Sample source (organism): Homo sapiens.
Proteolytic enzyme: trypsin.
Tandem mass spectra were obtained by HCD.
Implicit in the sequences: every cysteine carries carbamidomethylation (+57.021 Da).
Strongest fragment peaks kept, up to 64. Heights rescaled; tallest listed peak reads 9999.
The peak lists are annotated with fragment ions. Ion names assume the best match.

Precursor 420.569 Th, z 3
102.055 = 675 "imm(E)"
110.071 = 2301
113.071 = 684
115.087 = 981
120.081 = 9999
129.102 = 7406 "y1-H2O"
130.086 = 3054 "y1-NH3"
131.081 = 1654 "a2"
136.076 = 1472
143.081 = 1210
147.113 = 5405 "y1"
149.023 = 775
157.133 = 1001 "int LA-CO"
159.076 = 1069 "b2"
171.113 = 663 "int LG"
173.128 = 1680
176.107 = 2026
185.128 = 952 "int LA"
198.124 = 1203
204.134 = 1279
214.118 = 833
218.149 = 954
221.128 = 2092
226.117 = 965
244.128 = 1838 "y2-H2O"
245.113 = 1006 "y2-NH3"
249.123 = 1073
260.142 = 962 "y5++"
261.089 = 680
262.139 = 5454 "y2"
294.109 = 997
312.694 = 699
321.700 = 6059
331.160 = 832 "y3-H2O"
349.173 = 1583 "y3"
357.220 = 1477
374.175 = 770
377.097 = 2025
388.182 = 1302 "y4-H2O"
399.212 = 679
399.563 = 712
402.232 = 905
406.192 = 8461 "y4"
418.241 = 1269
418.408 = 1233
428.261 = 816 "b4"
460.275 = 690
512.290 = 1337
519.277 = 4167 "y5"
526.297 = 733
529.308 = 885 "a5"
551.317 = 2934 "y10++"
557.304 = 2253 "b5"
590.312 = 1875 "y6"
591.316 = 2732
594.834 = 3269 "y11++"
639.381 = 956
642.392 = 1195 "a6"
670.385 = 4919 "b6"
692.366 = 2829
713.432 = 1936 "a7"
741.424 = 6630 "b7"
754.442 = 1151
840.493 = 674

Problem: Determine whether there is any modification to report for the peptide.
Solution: Yes, it bears deamidation on N11.

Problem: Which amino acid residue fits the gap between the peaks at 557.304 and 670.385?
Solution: The spacing comes out at 113.081. That corresponds to leucine or isoleucine (L/I), residue mass 113.084.

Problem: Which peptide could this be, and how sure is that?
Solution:
- ASLRELALGSN[+0.9840]K 0.99

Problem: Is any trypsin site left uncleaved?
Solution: Missed cleavage count: 1; located after R4.